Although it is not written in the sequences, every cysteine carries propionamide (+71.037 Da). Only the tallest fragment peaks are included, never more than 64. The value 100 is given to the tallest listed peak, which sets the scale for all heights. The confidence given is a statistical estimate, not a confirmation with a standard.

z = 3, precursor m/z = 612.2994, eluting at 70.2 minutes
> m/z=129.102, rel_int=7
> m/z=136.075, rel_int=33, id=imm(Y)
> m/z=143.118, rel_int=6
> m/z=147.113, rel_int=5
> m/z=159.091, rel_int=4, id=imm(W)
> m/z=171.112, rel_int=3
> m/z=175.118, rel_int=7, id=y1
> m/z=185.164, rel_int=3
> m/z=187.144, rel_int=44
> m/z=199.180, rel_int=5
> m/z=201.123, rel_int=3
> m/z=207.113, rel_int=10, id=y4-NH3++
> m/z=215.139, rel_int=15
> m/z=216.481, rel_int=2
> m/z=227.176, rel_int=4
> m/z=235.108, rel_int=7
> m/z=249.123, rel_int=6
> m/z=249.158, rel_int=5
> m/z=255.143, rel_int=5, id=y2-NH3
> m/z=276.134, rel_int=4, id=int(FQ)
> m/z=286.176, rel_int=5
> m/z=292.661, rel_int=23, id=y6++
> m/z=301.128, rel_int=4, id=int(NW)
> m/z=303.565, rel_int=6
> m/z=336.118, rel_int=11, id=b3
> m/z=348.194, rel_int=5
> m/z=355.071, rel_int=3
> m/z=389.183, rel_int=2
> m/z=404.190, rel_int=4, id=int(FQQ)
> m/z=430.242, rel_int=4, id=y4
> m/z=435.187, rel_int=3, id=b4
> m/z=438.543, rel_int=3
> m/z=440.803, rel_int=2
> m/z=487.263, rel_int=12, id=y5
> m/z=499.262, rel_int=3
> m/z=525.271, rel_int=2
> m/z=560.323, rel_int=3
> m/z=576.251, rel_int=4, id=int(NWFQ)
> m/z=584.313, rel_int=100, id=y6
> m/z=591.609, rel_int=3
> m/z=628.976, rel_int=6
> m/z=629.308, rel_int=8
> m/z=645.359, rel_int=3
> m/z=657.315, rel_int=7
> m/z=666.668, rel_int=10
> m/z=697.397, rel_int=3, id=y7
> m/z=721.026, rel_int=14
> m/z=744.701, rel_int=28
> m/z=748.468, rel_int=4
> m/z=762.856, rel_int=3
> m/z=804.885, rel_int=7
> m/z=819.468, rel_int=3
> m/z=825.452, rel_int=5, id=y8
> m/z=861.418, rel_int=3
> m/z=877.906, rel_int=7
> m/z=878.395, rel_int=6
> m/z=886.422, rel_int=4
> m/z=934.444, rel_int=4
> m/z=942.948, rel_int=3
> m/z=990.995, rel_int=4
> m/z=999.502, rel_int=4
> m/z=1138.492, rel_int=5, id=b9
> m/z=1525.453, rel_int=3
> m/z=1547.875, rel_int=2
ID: GN[+0.9840]YVNWFQQIPGSAPR, probability 0.95
PTMs: deamidation on N2 | Formula: C84H119N23O24 | Share of listed intensity explained: 46% | Bonds covered: 8 of 15 | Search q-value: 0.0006 | Residues the ladder does not order: G1-Y3, N5-Q8, S13-P15

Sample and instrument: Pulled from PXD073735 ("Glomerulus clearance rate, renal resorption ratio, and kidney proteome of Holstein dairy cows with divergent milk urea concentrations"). Species: Bos taurus. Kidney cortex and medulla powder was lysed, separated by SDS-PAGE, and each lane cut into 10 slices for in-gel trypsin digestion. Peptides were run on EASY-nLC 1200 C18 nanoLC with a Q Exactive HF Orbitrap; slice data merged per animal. Recorded for this sample: strain: German Holstein; material: kidney cortex and medulla; medium: total mixed ration, 15% crude protein. The proteins had been digested by trypsin. Mass spectrometer: Q Exactive HF.